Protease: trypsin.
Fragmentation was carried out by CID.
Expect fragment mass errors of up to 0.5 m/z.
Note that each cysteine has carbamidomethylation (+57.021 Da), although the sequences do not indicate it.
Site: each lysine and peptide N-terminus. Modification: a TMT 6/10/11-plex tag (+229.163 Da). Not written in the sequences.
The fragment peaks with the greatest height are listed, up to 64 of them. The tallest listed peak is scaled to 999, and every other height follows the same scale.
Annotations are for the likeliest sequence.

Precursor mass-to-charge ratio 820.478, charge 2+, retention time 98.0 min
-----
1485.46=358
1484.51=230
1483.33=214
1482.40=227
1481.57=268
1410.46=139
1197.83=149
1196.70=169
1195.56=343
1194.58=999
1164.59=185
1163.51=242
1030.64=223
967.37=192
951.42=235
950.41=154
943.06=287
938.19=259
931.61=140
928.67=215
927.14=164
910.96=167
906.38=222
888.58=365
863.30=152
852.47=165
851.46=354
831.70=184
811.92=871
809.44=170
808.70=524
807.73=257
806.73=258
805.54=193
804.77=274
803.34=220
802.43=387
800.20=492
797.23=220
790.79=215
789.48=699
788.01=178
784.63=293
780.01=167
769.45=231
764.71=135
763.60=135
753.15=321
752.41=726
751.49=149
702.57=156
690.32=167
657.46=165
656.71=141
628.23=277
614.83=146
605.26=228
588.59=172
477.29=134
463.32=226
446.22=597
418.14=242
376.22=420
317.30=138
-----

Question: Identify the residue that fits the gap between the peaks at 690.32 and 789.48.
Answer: The residue mass of valine (V) is 99.07, which matches the gap of 99.16.

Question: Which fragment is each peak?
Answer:
| m/z | ion |
|---|---|
| 1194.58 | y8 |
| 811.92 | precursor-H2O++ |
| 752.41 | y4 |
| 789.48 | b5 |
| 446.22 | b2 |
| 376.22 | y1 |
| 888.58 | b6 |
| 851.46 | y5 |
| 1195.56 | y8 isotope |
| 1163.51 | b8 |
| 418.14 | a2 |
| 605.26 | y3 |
| 1164.59 | b8 isotope |
| 690.32 | b4 |
| 852.47 | y5 isotope |
| 950.41 | y6 |
| 317.30 | b1 |
| 477.29 | y2 |

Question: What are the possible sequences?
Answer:
1) SEPFVVFQTK 0.99

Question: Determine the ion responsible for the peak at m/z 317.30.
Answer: m/z 317.30 = b1; the first residue (S), charge 1+.

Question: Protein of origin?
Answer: Transmembrane protein 132E (TMEM132E, Q6IEE7, Homo sapiens), residues 76 to 85 (not unique: other genes encoding it, 1).